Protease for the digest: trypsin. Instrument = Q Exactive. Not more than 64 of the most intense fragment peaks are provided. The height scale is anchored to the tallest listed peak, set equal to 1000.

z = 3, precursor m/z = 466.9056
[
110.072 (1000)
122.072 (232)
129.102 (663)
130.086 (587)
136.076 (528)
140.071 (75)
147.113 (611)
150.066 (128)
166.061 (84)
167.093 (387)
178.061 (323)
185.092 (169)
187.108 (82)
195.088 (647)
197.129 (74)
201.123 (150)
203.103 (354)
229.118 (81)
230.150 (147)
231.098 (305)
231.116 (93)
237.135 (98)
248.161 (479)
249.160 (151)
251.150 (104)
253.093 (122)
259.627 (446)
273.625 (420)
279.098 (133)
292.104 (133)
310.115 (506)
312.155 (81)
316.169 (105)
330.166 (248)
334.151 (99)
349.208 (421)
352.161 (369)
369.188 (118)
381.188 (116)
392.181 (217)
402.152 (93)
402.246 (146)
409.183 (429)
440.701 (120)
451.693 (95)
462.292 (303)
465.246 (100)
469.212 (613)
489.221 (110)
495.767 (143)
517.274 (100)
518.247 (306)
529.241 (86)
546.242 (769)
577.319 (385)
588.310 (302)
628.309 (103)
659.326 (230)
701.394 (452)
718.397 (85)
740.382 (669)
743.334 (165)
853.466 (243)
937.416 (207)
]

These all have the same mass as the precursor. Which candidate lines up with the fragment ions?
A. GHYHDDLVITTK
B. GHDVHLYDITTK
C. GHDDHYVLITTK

Which one? B, GHDVHLYDITTK.

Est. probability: 99%
Marked peaks:
147.11  y1 +K
248.16  y2 +T
349.21  y3 +T
462.29  y4 +I
577.32  y5 +D
740.38  y6 +Y
853.47  y7 +L
495.77  y8++ +H
195.09  b2 +GH
310.12  b3 +D
409.18  b4 +V
546.24  b5 +H
273.63  b5++
659.33  b6 +L
330.17  b6++
937.42  b8 +YD
469.21  b8++
129.10  y1-H2O
130.09  y1-NH3
230.15  y2-H2O
292.10  b3-H2O
167.09  a2
381.19  a4
518.25  a5
185.09  int(TT-H2O)
201.12  int(DI-CO)
203.10  int(TT)
229.12  int(DI)
237.14  int(VH)
251.15  int(HL)
253.09  int(HD)
279.10  int(YD)
352.16  int(HDV)
392.18  int(LYD)
465.25  int(DVHL)
489.22  int(HDVH)
529.24  int(HLYD)
110.07  immonium H
136.08  immonium Y